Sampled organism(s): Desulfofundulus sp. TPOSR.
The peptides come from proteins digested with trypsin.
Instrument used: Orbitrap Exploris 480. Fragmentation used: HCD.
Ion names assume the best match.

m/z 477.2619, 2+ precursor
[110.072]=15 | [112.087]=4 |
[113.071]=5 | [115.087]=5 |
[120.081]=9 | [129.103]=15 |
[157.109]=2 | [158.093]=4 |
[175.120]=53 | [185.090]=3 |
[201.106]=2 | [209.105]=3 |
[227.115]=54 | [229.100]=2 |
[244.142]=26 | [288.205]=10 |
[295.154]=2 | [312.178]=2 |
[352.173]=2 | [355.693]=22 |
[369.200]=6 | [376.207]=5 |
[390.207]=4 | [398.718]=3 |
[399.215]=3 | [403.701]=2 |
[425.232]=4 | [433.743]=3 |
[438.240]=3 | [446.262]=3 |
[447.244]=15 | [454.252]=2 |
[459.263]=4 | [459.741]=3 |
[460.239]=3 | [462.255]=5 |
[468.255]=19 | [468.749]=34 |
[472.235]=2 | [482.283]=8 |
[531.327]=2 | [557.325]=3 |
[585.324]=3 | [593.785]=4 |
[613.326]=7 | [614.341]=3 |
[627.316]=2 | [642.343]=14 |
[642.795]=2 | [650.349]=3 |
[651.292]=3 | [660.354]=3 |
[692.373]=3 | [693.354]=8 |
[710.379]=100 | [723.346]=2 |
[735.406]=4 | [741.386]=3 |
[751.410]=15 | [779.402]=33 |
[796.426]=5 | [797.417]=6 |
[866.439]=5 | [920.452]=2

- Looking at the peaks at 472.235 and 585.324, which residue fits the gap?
  The separation is 113.089, consistent with leucine or isoleucine (L/I) at residue mass 113.084.

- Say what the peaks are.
  175.120 [y1+] | 312.178 [y2+] | 369.200 [y3+] | 482.283 [y4+] | 613.326 [y5+] | 710.379 [y6+] | 355.693 [y6++] | 433.743 [y7++] | 244.142 [b2+] | 472.235 [b4+] | 585.324 [b5+] | 642.343 [b6+] | 779.402 [b7+] | 390.207 [b7++] | 157.109 [y1-H2O+] | 158.093 [y1-NH3+] | 295.154 [y2-NH3+] | 352.173 [y3-NH3+] | 693.354 [y6-NH3+] | 425.232 [y7-NH3++] | 227.115 [b2-NH3+] | 557.325 [a5+] | 751.410 [a7+] | 468.255 [precursor-H2O++] | 468.749 [precursor-NH3++] | 201.106 [internal PM-CO] | 229.100 [internal PM] | 110.072 [immonium H] | 112.087 [immonium R-NH3]

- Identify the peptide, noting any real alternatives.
  SRPMIGHR
Assignment confidence: 0.99

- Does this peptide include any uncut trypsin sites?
  None present.